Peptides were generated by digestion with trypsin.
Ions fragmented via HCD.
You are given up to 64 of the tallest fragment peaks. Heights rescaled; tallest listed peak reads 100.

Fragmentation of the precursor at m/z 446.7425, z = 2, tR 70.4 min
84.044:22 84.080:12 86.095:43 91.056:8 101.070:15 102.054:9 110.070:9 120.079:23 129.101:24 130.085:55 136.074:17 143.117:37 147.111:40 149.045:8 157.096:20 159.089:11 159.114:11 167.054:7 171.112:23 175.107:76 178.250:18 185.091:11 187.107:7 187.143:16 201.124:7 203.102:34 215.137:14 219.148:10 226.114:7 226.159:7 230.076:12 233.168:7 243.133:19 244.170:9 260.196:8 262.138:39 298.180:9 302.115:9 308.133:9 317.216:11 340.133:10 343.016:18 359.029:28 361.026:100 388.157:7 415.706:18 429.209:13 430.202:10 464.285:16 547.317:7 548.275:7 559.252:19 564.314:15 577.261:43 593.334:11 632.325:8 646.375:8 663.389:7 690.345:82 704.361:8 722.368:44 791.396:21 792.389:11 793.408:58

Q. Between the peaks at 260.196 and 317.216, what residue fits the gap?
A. The peaks are 57.020 apart, matching glycine (G) with residue mass 57.021.

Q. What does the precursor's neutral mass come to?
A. Mass (neutral) 891.470 Da, computed as (m/z − 1.00728) × 2.

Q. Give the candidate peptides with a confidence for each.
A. VAEEFGIK (very strong)

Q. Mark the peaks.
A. Imm-E-H2O (84.044) | Imm-K-NH3 (84.080) | Imm-L/I (86.095) | Imm-E (102.054) | Imm-F (120.079) | y1-H2O (129.101) | y1-NH3 (130.085) | a2 (143.117) | y1 (147.111) | b2 (171.112) | y2 (260.196) | y3 (317.216) | y4 (464.285) | y6-H2O (704.361) | y6 (722.368) | y7 (793.408)

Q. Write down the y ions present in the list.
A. y1, y2, y3, y4, y6 and y7.

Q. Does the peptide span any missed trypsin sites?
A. None were missed.

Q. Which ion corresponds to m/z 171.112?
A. The peak at m/z 171.112 is b2: the first 2 residues (VA), charge 1+.